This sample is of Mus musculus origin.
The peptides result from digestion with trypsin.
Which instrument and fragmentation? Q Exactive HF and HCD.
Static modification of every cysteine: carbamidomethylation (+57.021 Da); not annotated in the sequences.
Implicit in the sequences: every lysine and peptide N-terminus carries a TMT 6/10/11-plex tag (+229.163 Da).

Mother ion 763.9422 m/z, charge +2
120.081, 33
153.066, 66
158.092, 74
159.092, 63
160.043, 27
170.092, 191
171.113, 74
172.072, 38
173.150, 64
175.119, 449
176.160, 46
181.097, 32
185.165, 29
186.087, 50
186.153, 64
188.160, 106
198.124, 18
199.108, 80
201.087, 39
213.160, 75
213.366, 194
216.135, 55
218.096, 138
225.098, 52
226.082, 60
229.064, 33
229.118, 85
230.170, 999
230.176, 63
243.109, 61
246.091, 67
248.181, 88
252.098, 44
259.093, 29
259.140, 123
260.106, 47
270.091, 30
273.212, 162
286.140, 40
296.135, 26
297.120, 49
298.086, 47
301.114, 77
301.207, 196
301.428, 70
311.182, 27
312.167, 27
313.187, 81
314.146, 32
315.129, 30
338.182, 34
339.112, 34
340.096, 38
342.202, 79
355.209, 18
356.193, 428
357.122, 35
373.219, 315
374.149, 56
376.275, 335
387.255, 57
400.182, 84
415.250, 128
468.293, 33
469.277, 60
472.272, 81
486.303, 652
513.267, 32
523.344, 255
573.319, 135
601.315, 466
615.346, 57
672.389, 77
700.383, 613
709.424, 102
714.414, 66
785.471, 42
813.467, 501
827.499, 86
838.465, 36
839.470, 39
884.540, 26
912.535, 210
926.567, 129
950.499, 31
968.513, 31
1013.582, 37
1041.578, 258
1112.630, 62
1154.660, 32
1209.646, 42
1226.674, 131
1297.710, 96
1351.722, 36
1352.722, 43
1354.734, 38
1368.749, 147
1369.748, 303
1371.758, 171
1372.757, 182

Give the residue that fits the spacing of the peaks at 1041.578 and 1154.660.
The spacing comes out at 113.082. That corresponds to leucine or isoleucine (L/I), residue mass 113.084.

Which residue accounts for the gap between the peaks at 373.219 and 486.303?
The gap equals 113.084 and corresponds to leucine or isoleucine (L/I), which has a residue mass of 113.084.

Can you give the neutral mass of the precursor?
Taking the proton mass 1.00728 off the m/z and then multiplying by 2 gives 1525.870 Da.

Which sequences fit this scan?
ANGEVIVEIPTR 0.99

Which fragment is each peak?
158.092 = y1-NH3, 171.113 = internal-PT-CO, 172.072 = internal-NG, 175.119 = y1, 181.097 = internal-PT-H2O, 185.165 = internal-VI-CO, 199.108 = internal-PT, 213.160 = internal-VI, 229.118 = internal-EV, 230.170 = intact tag, 259.140 = y2-NH3, 273.212 = a1, 286.140 = internal-GEV, 301.114 = internal-NGE, 301.207 = b1, 342.202 = internal-EVI, 355.209 = y3-H2O, 356.193 = y3-NH3, 373.219 = y3, 387.255 = a2, 400.182 = internal-NGEV, 415.250 = b2, 468.293 = y4-H2O, 469.277 = y4-NH3, 472.272 = b3, 486.303 = y4, 573.319 = a4, 601.315 = b4, 615.346 = y5, 672.389 = a5, 700.383 = b5, 714.414 = y6, 785.471 = a6, 813.467 = b6, 827.499 = y7, 884.540 = a7, 912.535 = b7, 926.567 = y8, 1013.582 = a8, 1041.578 = b8, 1112.630 = y10, 1154.660 = b9, 1209.646 = y11-NH3, 1226.674 = y11

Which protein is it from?
Neuroendocrine convertase 1 (Pcsk1, P63239), residues 481 to 492.